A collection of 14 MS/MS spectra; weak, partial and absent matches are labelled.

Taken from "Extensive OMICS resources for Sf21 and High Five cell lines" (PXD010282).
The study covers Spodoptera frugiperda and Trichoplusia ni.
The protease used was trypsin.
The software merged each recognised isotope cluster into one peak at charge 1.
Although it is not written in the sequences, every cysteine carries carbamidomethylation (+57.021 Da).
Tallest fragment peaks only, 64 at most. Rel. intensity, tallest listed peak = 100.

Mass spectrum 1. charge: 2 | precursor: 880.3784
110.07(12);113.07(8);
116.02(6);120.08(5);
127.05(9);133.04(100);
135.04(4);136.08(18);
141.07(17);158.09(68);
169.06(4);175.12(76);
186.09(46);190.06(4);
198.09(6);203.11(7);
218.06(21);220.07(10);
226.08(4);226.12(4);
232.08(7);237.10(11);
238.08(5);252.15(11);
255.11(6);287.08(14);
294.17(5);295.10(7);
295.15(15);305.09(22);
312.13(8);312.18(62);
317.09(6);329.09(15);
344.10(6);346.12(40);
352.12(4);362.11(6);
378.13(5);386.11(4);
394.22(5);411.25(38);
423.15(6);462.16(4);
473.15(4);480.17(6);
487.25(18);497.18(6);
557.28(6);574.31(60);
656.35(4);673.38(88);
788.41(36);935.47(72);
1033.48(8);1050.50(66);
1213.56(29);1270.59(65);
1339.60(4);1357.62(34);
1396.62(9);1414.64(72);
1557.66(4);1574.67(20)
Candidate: NACGSGYDFDVYVHR
Match probability: 0.99
Alternatives: none in contention
Mods: only the fixed ones; Share of listed intensity explained: 87%; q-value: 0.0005
Marked peaks:
- Imm-H, 110.07
- Imm-F, 120.08
- Imm-C(cam), 133.04
- Imm-Y, 136.08
- a2, 158.09
- b2-NH3, 169.06
- y1, 175.12
- b2, 186.09
- internal CG-CO, 190.06
- internal CG, 218.06
- internal AC, 232.08
- internal CGS-H2O, 287.08
- y2-H2O, 294.17
- y2-NH3, 295.15
- internal CGS, 305.09
- y2, 312.18
- b3-NH3, 329.09
- b3, 346.12
- internal CGSG, 362.11
- internal DFD, 378.13
- b4-NH3, 386.11
- y3-NH3, 394.22
- y3, 411.25
- internal SGYD, 423.15
- b5-NH3, 473.15
- y4-NH3, 557.28
- y4, 574.31
- y5-NH3, 656.35
- y5, 673.38
- y6, 788.41
- y7, 935.47
- y8-NH3, 1033.48
- y8, 1050.50
- y9, 1213.56
- y10, 1270.59
- y11-H2O, 1339.60
- y11, 1357.62
- y12-H2O, 1396.62
- y12, 1414.64
- y13, 1574.67

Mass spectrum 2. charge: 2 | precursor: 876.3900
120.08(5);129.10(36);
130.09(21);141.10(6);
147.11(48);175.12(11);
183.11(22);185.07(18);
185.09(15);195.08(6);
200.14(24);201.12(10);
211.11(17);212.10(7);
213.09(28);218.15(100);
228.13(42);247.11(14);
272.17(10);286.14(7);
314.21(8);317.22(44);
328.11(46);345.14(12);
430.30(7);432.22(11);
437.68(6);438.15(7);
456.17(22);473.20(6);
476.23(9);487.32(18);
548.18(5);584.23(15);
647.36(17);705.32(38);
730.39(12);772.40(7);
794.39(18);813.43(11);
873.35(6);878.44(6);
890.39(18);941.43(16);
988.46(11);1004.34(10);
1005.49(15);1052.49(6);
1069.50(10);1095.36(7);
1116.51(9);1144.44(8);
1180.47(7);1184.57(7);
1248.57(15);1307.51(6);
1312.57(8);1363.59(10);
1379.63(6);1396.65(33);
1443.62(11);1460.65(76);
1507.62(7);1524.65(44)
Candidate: INPDDQQM[+15.9949]M[+15.9949]CGLVAK
Match probability: 0.99
Alternatives: none in contention
Mods: oxidation on M8 and oxidation on M9; Share of listed intensity explained: 66%; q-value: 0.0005
Marked peaks:
- y1-H2O, 129.10
- y1-NH3, 130.09
- y1, 147.11
- internal PD-CO, 185.09
- a2, 200.14
- y2-NH3, 201.12
- b2-NH3, 211.11
- internal NP, 212.10
- internal PD, 213.09
- y2, 218.15
- b2, 228.13
- y3, 317.22
- internal PDD, 328.11
- y4, 430.30
- internal PDDQ, 456.17
- y5, 487.32
- internal PDDQQ, 584.23
- y6, 647.36
- y7-CH4SO, 730.39
- y7, 794.39
- y8, 941.43
- y9-CH4SO, 1005.49
- y11-CH4SO, 1248.57
- y11, 1312.57
- y12-CH4SO, 1363.59
- y13-CH4SO, 1460.65
- y13-NH3, 1507.62
- y13, 1524.65

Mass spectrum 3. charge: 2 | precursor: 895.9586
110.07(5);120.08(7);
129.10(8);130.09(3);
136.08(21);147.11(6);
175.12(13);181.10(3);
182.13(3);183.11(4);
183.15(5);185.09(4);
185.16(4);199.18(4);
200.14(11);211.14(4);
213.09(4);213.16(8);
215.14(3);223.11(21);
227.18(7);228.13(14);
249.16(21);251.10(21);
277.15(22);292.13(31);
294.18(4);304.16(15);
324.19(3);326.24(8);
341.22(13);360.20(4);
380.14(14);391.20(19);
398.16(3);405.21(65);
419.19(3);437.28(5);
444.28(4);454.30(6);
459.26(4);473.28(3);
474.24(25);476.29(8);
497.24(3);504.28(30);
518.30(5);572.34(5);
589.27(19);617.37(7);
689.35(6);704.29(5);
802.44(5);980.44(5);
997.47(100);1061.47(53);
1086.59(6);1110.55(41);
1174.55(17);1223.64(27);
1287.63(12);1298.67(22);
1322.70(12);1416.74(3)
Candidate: IYQVILPLM[+15.9949]DDNNAR
Match probability: 0.99
Alternatives: none in contention
Mods: oxidation on M9; Share of listed intensity explained: 64%; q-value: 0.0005
Marked peaks:
- Imm-Y, 136.08
- y1, 175.12
- a2, 249.16
- b2, 277.15
- internal VIL, 326.24
- internal QVI, 341.22
- y3, 360.20
- internal YQV, 391.20
- b3, 405.21
- internal QVIL, 454.30
- y4, 474.24
- a4, 476.29
- b4, 504.28
- y5, 589.27
- b5, 617.37
- y6, 704.29
- y9-CH4SO, 997.47
- y9, 1061.47
- y10-CH4SO, 1110.55
- y10, 1174.55
- y11-CH4SO, 1223.64
- y11, 1287.63
- y12-CH4SO, 1322.70

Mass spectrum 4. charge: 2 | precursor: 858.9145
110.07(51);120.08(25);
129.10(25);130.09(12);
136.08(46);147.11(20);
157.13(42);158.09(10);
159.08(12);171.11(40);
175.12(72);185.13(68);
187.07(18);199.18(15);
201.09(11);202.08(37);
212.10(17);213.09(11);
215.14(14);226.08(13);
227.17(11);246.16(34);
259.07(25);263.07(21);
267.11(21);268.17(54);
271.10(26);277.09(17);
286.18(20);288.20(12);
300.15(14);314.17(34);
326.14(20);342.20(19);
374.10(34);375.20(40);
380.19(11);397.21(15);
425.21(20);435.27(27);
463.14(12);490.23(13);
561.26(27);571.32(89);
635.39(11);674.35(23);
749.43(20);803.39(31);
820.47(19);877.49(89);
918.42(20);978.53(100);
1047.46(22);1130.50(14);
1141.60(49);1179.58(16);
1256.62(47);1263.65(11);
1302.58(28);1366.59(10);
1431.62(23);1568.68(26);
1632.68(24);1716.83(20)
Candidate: IAEM[+15.9949]DYTGANSIFLR
Match probability: 0.99
Alternatives: none in contention
Mods: oxidation on M4; Share of listed intensity explained: 40%; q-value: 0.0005
Marked peaks:
- Imm-F, 120.08
- Imm-Y, 136.08
- a2, 157.13
- y1-NH3, 158.09
- y1, 175.12
- b2, 185.13
- a3, 286.18
- y2, 288.20
- b3, 314.17
- y3, 435.27
- y5, 635.39
- y6, 749.43
- y7, 820.47
- y8, 877.49
- y9, 978.53
- y10, 1141.60
- y11, 1256.62
- parent, 1716.83

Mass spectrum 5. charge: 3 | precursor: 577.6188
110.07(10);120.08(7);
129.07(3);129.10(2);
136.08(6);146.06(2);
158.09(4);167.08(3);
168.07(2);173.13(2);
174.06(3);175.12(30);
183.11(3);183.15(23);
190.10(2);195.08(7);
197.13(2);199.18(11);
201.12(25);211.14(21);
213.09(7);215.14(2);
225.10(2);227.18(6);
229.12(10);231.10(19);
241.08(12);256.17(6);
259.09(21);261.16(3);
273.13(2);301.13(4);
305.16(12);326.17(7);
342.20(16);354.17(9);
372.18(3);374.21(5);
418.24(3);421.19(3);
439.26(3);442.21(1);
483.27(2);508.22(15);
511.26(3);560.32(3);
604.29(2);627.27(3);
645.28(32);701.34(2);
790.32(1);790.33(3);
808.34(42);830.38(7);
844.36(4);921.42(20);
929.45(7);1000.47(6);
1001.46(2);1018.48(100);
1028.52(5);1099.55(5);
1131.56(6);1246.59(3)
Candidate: EELLDIPLYHSMDR
Match probability: 0.99
Alternatives: none in contention
Mods: none; Share of listed intensity explained: 81%; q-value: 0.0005
Marked peaks:
- Imm-H, 110.07
- Imm-Y, 136.08
- y1-NH3, 158.09
- y1, 175.12
- internal IP-CO, 183.15
- internal LL-CO, 199.18
- internal LD-CO, 201.12
- internal IP, 211.14
- internal HS, 225.10
- internal LL, 227.18
- internal LD, 229.12
- a2, 231.10
- b2-H2O, 241.08
- b2, 259.09
- internal YH-CO, 273.13
- internal YH, 301.13
- internal DIP, 326.17
- internal LLD, 342.20
- b3-H2O, 354.17
- b3, 372.18
- internal PLY, 374.21
- y3, 421.19
- internal LDIP, 439.26
- y4, 508.22
- y5-H2O, 627.27
- y5, 645.28
- y6-H2O, 790.33
- y6, 808.34
- y7, 921.42
- y8-H2O, 1000.47
- y8-NH3, 1001.46
- y8, 1018.48
- y9, 1131.56
- y10, 1246.59

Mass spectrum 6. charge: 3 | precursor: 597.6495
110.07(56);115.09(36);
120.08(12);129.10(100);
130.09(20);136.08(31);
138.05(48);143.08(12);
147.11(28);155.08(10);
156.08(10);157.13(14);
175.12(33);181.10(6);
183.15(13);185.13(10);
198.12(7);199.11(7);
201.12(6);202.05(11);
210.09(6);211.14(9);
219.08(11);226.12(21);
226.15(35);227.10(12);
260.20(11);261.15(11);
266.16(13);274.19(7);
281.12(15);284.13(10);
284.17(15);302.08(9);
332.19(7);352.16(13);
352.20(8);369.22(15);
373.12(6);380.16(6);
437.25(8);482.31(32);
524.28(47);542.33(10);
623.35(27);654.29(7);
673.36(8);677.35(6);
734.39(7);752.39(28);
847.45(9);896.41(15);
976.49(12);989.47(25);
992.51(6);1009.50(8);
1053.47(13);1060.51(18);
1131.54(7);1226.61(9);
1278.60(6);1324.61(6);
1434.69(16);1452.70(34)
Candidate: LPKPEFSHFTHSVHK
Match probability: 0.90
Alternatives: none in contention
Mods: none; Share of listed intensity explained: 31%; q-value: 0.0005
Marked peaks:
- Imm-H, 110.07
- Imm-F, 120.08
- y1-H2O, 129.10
- y1-NH3, 130.09
- y1, 147.11
- a2, 183.15
- b2, 211.14
- y2-H2O, 266.16
- y2, 284.17
- y8, 992.51
- y10, 1226.61
- y12-H2O, 1434.69
- y12, 1452.70

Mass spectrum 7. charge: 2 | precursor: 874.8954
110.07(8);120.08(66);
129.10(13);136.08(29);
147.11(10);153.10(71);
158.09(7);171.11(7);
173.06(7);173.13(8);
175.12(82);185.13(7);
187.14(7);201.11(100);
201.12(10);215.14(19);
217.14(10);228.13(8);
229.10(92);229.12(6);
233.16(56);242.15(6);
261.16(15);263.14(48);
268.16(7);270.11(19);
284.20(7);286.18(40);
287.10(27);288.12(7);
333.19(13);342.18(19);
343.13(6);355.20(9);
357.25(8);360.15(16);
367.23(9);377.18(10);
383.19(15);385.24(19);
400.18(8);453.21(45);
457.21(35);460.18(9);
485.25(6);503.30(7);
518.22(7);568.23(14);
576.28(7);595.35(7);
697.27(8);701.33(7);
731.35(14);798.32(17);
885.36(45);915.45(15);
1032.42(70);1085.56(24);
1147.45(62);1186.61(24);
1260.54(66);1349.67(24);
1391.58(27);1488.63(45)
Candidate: FIPMLDFSTEDYDR
Match probability: 0.99
Alternatives: none in contention
Mods: none; Share of listed intensity explained: 61%; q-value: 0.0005
Marked peaks:
- Imm-F, 120.08
- Imm-Y, 136.08
- y1-NH3, 158.09
- y1, 175.12
- internal PM-CO, 201.11
- internal LD-CO, 201.12
- internal PM, 229.10
- internal LD, 229.12
- a2, 233.16
- b2, 261.16
- internal IPM, 342.18
- y3, 453.21
- internal PMLD, 457.21
- y4, 568.23
- y5, 697.27
- y6, 798.32
- y7, 885.36
- y8, 1032.42
- y9, 1147.45
- y10, 1260.54
- y11, 1391.58
- y12, 1488.63

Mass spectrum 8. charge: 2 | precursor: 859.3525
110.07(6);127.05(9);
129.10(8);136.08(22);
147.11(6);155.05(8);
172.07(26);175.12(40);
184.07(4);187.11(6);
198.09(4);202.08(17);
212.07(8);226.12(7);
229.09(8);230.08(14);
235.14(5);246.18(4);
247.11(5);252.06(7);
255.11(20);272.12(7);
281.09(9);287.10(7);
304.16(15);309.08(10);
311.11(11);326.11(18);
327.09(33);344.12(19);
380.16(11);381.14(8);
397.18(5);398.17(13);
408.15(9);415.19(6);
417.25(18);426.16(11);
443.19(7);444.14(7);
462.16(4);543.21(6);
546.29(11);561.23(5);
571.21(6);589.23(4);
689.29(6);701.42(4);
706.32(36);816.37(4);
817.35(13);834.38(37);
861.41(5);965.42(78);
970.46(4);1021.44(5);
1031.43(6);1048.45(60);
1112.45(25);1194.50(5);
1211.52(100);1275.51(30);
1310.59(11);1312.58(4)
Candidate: GNGDVYM[+15.9949]MQCELER
Match probability: 0.99
Alternatives: none in contention
Mods: oxidation on M7; Share of listed intensity explained: 74%; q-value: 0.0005
Marked peaks:
- Imm-Y, 136.08
- b2-NH3, 155.05
- b2, 172.07
- y1, 175.12
- b3-NH3, 212.07
- b3, 229.09
- internal GDV, 272.12
- internal NGD, 287.10
- y2, 304.16
- internal YM[+15.9949], 311.11
- b4-H2O, 326.11
- b4-NH3, 327.09
- b4, 344.12
- a5, 415.19
- y3, 417.25
- b5-NH3, 426.16
- b5, 443.19
- y4, 546.29
- b6-NH3, 589.23
- y5-NH3, 689.29
- y5, 706.32
- y6-H2O, 816.37
- y6-NH3, 817.35
- y6, 834.38
- y7, 965.42
- y8-CH4SO, 1048.45
- y8, 1112.45
- y9-CH4SO, 1211.52
- y9, 1275.51
- y10-CH4SO, 1310.59

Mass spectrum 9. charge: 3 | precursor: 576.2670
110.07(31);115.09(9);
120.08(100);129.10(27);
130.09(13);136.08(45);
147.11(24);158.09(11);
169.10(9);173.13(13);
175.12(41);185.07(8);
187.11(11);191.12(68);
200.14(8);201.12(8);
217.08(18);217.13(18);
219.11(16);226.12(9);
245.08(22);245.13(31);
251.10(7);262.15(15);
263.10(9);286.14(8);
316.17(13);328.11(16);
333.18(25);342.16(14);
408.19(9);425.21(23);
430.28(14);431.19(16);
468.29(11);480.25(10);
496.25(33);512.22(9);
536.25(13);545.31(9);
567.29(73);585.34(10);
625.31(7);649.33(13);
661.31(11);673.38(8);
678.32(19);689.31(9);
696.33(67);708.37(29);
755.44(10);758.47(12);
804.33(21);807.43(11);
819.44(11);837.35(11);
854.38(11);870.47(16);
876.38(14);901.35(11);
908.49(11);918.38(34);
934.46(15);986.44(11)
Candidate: FGHSM[+15.9949]LDNIEAAYSR
Match probability: 0.99
Alternatives: none in contention
Mods: oxidation on M5; Share of listed intensity explained: 50%; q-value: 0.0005
Marked peaks:
- Imm-H, 110.07
- Imm-F, 120.08
- Imm-Y, 136.08
- y1-NH3, 158.09
- y1, 175.12
- y2-NH3, 245.13
- y2, 262.15
- b3, 342.16
- y3-NH3, 408.19
- y3, 425.21
- y4, 496.25
- b5-CH4SO, 512.22
- y5, 567.29
- b6-CH4SO, 625.31
- a6, 661.31
- y6-H2O, 678.32
- b6, 689.31
- y6, 696.33
- b7, 804.33
- b8-CH4SO, 854.38
- b8-NH3, 901.35
- b8, 918.38

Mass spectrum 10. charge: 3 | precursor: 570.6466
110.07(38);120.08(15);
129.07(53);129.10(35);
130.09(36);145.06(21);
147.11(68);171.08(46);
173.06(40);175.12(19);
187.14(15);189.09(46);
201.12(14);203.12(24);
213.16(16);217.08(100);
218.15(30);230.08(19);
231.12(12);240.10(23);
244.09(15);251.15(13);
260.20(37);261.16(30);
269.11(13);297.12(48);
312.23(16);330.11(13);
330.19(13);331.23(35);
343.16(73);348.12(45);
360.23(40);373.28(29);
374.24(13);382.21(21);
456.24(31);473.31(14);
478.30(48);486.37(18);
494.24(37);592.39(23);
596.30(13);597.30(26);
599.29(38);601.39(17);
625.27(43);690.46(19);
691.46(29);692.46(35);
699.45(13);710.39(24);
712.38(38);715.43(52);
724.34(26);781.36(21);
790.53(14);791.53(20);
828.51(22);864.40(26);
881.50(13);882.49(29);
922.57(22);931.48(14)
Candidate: DGALHMVGTLNDILIK
Match probability: 0.99
Alternatives: none in contention
Mods: none; Share of listed intensity explained: 37%; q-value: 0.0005
Marked peaks:
- Imm-H, 110.07
- y1-H2O, 129.10
- y1-NH3, 130.09
- a2, 145.06
- y1, 147.11
- b2, 173.06
- y3^2+, 187.14
- b3, 244.09
- y2, 260.20
- internal LND, 343.16
- y3, 373.28
- internal LNDI, 456.24
- y4, 486.37
- b5, 494.24
- y5, 601.39
- b6, 625.27
- y6, 715.43
- b7, 724.34
- b8, 781.36
- b9-H2O, 864.40

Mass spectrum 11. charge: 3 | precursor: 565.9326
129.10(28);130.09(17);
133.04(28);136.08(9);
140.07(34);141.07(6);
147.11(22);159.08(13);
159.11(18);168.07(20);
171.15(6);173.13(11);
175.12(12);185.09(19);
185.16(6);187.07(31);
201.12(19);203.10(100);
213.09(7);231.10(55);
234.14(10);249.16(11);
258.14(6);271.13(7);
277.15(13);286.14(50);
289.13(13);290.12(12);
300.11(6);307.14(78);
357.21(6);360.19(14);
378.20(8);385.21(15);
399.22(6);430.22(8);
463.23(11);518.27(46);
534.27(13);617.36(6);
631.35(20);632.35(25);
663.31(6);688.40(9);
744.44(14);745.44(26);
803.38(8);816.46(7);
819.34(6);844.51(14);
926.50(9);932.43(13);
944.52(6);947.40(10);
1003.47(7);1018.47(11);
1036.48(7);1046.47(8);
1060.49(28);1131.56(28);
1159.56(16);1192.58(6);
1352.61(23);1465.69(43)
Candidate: TELCRPFEEAGVCK
Match probability: 0.99
Alternatives: none in contention
Mods: only the fixed ones; Share of listed intensity explained: 42%; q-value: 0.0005
Marked peaks:
- y1-H2O, 129.10
- y1-NH3, 130.09
- Imm-C(cam), 133.04
- y1, 147.11
- a2, 203.10
- b2-H2O, 213.09
- b2, 231.10
- y2-H2O, 289.13
- y2-NH3, 290.12
- y2, 307.14
- internal LCR, 430.22
- y4, 463.23
- y5, 534.27
- y6, 663.31
- y9-H2O, 1018.47
- y9, 1036.48
- y10, 1192.58
- y11, 1352.61
- y12, 1465.69

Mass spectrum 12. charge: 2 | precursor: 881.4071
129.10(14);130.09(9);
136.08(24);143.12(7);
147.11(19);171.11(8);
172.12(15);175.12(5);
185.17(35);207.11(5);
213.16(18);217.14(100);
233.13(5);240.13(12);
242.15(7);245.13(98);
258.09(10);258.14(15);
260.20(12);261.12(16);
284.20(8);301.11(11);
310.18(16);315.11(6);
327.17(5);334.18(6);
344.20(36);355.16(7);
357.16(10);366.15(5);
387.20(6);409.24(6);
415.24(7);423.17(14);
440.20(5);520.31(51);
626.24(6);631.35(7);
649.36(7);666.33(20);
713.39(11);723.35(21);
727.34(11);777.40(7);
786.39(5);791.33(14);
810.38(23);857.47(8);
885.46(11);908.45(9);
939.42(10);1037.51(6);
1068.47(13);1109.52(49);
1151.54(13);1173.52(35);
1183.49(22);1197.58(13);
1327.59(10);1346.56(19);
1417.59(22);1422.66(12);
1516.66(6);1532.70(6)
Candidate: GVTISMPGVEPQDM[+15.9949]ER
Match probability: 0.65
Alternatives: GSLCNDNKHSEGKTSK (prob. 0.10)
Different peptides fit this precursor.
Marked peaks, taking the likeliest candidate:
- a2, 129.10
- y1, 175.12
- b3-H2O, 240.13
- b3, 258.14
- y3-CH4SO, 387.20
- y6-CH4SO, 727.34
- y6, 791.33
- y10-CH4SO, 1109.52
- y10, 1173.52
- y12-CH4SO, 1327.59

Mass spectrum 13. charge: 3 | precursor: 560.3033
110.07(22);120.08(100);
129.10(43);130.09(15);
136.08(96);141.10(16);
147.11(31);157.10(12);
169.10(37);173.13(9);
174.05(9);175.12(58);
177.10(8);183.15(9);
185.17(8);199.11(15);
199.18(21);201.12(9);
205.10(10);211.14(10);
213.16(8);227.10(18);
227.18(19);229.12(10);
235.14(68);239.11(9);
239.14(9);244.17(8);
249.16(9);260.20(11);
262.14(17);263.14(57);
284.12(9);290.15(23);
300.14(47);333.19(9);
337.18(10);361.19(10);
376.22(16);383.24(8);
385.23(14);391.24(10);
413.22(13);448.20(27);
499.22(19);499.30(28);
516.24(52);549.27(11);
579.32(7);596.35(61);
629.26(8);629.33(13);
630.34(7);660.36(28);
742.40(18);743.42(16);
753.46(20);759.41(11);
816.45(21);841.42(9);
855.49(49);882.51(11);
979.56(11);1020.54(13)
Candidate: THAGDFIVEIPPGAVR
Match probability: 0.90
Alternatives: none in contention
Mods: none; Share of listed intensity explained: 21%; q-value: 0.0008
Marked peaks:
- Imm-H, 110.07
- Imm-F, 120.08
- y1, 175.12
- b2, 239.11
- y5, 499.30
- y6-NH3, 579.32
- y6, 596.35
- b8, 841.42

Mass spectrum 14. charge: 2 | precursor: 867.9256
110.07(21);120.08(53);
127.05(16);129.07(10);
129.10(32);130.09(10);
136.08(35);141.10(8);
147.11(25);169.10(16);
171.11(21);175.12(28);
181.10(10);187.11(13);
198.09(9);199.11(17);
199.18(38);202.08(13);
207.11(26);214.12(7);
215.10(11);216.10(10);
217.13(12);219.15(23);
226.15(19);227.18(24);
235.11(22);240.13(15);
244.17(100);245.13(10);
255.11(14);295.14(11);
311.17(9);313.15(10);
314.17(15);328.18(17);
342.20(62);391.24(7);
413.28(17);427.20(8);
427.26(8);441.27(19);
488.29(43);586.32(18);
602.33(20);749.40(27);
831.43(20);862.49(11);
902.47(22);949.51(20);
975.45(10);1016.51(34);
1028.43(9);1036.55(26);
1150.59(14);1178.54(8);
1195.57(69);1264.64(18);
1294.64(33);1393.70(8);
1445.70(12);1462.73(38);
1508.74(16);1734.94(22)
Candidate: GSQPTNNSSIFNPFPK
Match probability: 0.99
Alternatives: none in contention
Mods: none; Share of listed intensity explained: 40%; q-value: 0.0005; Taxon: Spodoptera frugiperda
Marked peaks:
- Imm-F, 120.08
- b2-H2O, 127.05
- y1-H2O, 129.10
- y1-NH3, 130.09
- y1, 147.11
- y2-H2O, 226.15
- y2, 244.17
- b3-H2O, 255.11
- internal SQP-H2O, 295.14
- internal SQP, 313.15
- y3, 391.24
- internal PTNN, 427.20
- y4, 488.29
- y5, 602.33
- y6, 749.40
- y7, 862.49
- y8, 949.51
- y9, 1036.55
- y10, 1150.59
- y11, 1264.64
- y13-NH3, 1445.70
- y13, 1462.73